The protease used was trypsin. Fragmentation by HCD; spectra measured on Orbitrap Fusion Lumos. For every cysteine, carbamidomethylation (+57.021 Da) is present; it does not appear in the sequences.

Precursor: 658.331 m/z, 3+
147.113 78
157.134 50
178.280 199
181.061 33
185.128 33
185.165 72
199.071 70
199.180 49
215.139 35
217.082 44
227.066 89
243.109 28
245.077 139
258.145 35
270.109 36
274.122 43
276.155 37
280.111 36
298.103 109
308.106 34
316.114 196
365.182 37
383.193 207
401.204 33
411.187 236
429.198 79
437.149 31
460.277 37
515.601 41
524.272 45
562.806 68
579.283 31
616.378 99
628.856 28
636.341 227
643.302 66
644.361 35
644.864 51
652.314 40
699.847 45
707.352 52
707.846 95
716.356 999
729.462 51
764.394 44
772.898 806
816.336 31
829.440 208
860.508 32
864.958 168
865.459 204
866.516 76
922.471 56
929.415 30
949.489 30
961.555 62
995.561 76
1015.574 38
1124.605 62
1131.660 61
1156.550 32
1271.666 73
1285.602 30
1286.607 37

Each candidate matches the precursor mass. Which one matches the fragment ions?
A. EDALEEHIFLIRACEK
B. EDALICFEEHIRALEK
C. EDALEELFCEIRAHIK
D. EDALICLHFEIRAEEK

(B)

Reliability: near certain
What each peak is:
| m/z | ion |
|---|---|
| 147.113 | y1 |
| 157.134 | int(AL-CO) |
| 185.128 | int(AL) |
| 217.082 | a2 |
| 227.066 | b2-H2O |
| 245.077 | b2 |
| 258.145 | y2-H2O |
| 274.122 | int(IC) |
| 276.155 | y2 |
| 280.111 | int(CF-CO) |
| 298.103 | b3-H2O |
| 308.106 | int(CF) |
| 316.114 | b3 |
| 401.204 | a4 |
| 411.187 | b4-H2O |
| 429.198 | b4 |
| 437.149 | int(CFE) |
| 460.277 | y4 |
| 524.272 | b5-H2O |
| 562.806 | y9++ |
| 616.378 | y5 |
| 636.341 | y10++ |
| 707.352 | y11-H2O++ |
| 707.846 | y11-NH3++ |
| 716.356 | y11++ |
| 729.462 | y6 |
| 772.898 | y12++ |
| 829.440 | y13++ |
| 864.958 | y14++ |
| 865.459 | y14++ iso1 |
| 866.516 | y7 |
| 922.471 | y15++ |
| 995.561 | y8 |
| 1124.605 | y9 |
| 1271.666 | y10 |